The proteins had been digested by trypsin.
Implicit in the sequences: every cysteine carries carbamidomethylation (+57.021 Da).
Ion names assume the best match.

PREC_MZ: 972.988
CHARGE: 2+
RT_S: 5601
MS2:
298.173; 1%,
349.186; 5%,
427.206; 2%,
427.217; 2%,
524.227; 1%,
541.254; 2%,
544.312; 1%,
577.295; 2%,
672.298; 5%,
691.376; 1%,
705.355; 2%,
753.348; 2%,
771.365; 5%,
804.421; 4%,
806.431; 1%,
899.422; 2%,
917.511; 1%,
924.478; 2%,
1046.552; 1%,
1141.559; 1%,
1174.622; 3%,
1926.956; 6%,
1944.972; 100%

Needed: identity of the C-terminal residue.
Lysine (K)

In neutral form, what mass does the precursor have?
The m/z less the proton mass (1.00728), all multiplied by 2, is 1943.961 Da.

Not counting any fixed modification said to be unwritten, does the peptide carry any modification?
No, none.

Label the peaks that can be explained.
  298.173 b3
  349.186 y3
  427.217 b4
  524.227 b5-NH3
  541.254 b5
  577.295 y5
  672.298 b6
  705.355 y6
  753.348 b7-H2O
  771.365 b7
  804.421 y7
  899.422 b8
  917.511 y8
  924.478 y16²⁺
  1046.552 y9
  1141.559 b10
  1174.622 y10
  1944.972 parent

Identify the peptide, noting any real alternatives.
1. PISENMVQEIVQEVMAK (99%)

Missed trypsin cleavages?
No site was missed.